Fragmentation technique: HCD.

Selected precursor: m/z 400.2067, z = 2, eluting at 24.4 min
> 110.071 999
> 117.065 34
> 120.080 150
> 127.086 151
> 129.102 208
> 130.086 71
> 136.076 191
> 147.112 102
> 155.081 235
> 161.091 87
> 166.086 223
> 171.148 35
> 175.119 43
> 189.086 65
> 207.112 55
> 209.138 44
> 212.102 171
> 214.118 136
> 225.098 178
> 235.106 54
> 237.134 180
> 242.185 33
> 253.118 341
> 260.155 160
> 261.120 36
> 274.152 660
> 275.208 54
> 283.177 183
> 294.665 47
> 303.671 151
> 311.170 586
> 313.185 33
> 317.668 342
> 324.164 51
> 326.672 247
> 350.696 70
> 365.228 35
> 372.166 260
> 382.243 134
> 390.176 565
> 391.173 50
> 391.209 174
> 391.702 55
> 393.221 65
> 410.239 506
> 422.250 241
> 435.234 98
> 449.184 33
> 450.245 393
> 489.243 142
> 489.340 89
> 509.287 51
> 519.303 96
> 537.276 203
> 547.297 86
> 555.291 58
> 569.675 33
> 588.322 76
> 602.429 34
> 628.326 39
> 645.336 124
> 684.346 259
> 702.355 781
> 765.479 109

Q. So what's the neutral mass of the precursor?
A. 798.399 Da; that is (m/z − 1.00728) times 2.

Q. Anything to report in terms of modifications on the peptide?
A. None.

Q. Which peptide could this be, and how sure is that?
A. {"PGGVVHSF": "99%"}

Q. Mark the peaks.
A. y1 at 166.086 | y2 at 253.118 | y3 at 390.176 | y4 at 489.243 | y6 at 645.336 | y7 at 702.355 | b2 at 155.081 | b3 at 212.102 | b4 at 311.170 | b5 at 410.239 | b6 at 547.297 | b6++ at 274.152 | b7++ at 317.668 | y2-H2O at 235.106 | y3-H2O at 372.166 | y7-H2O at 684.346 | a2 at 127.086 | a4 at 283.177 | a5 at 382.243 | a6 at 519.303 | internal VH-CO at 209.138 | internal GGV at 214.118 | internal HS at 225.098 | internal VH at 237.134 | internal GGVV at 313.185 | internal VHS at 324.164 | internal GVVH at 393.221 | imm. H at 110.071 | imm. F at 120.080

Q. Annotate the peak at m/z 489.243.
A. At m/z 489.243 the ion is y4, which denotes the last 4 residues (VHSF), charge 1+.

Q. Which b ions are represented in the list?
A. b2, b3, b4, b5, b6 and b7.

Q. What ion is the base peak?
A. What appears at m/z 110.071 is imm. H, namely the immonium ion of histidine.

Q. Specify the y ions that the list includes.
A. y1, y2, y3, y4, y6 and y7.